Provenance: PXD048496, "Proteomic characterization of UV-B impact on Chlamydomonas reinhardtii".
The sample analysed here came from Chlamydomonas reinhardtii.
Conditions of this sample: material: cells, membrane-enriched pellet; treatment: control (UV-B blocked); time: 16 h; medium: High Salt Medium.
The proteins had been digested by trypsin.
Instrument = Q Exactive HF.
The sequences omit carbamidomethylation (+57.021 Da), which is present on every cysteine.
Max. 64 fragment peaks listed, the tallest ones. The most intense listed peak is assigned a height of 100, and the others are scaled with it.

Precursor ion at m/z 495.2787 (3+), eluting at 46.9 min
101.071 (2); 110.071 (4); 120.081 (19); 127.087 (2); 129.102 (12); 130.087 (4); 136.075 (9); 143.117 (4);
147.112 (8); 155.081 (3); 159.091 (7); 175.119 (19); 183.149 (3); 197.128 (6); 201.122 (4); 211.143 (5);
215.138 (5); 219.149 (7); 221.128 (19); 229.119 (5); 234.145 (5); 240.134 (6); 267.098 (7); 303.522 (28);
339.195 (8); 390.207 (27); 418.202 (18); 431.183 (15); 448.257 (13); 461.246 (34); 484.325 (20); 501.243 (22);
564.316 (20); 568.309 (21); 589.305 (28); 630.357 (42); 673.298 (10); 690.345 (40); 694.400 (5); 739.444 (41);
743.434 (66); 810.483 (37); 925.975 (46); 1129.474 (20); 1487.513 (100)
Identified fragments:
immonium Q 101.071
a2 127.087
b2 155.081
y1 175.119
y4 390.207
y5 461.246
b7 568.309
y6 589.305
y7 690.345
Peptide: GPSVAGVLLTQAGASR
Estimated confidence: 90%
Molecular formula: C63H110N20O21
Mass error: -0.8 ppm
Explained intensity: 21%
Cleavages seen: 7 of 15
Source protein: Phosphate acetyltransferase (CHLRE_17g699000v5, A0A2K3CNT9)
Species: Chlamydomonas reinhardtii